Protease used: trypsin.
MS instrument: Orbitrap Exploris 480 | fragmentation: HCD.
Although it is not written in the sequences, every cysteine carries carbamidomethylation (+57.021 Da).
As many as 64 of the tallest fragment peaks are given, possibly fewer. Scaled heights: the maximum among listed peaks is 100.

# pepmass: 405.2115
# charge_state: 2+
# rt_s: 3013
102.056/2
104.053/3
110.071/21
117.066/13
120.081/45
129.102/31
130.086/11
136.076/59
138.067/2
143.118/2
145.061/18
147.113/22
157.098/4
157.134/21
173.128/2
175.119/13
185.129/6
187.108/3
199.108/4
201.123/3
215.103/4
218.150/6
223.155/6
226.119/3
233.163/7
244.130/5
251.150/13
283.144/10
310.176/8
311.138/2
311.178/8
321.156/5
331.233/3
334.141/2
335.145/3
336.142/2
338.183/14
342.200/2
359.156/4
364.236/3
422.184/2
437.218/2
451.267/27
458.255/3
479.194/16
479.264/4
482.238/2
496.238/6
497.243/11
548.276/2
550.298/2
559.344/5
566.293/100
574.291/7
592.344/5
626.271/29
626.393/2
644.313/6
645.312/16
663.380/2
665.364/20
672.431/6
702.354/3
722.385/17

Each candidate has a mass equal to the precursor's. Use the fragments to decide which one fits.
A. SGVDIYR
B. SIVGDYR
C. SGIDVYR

Pick A, SGVDIYR.

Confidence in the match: near certain, 99%
Peak assignments:
y4: 566.293
immonium Y: 136.076
int GV-CO: 129.102
y3: 451.267
y5: 665.364
b2: 145.061
y6: 722.385
y2: 338.183
y1: 175.119
a2: 117.066
b3: 244.130
y2-NH3: 321.156
int VD: 215.103
b4: 359.156
int GV: 157.098
int VD-CO: 187.108
b3-H2O: 226.119
Likely interfering peptide: HLIDIAK [z=2] - y1 147.113, y2 218.150, b2 251.150, y3 331.233, b3 364.236, b4 479.264, y5 559.344, b5 592.344, b6 663.380, y6 672.431